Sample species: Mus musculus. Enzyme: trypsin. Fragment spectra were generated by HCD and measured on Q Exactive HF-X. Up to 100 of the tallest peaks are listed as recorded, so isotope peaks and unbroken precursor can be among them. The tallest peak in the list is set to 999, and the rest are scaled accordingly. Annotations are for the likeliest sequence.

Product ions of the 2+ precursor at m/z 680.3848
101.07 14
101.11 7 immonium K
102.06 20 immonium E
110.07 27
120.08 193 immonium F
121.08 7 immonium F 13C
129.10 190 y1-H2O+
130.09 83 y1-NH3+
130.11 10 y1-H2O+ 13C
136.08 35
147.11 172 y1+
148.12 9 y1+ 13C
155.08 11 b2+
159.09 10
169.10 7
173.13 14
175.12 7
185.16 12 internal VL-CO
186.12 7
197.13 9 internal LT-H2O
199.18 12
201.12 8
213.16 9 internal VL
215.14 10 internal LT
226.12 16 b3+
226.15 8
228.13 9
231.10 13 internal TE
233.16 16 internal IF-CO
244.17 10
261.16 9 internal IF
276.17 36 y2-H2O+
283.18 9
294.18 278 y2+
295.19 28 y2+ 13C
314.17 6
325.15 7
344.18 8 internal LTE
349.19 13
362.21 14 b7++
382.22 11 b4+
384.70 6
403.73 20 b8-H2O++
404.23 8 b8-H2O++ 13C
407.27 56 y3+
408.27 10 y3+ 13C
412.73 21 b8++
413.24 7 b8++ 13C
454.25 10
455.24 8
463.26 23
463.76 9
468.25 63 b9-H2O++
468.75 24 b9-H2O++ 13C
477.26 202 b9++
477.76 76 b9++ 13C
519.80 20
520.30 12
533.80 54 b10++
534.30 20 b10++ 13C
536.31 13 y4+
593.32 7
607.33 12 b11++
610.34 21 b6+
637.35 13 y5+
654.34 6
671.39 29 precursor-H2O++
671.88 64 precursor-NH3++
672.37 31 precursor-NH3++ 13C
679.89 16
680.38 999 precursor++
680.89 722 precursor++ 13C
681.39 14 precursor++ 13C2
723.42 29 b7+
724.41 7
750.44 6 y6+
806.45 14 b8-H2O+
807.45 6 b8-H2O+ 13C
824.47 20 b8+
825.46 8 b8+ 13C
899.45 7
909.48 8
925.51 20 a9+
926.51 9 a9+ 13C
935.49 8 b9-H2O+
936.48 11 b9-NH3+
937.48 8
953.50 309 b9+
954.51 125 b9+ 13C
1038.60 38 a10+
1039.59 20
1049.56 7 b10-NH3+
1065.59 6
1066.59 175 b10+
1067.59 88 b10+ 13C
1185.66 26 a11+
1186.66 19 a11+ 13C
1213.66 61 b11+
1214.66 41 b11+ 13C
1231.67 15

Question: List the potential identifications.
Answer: PGAREVLTEIFK
ID confidence: 99%

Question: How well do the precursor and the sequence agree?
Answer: From the calculated m/z, 680.3852, an error of -0.6 ppm follows.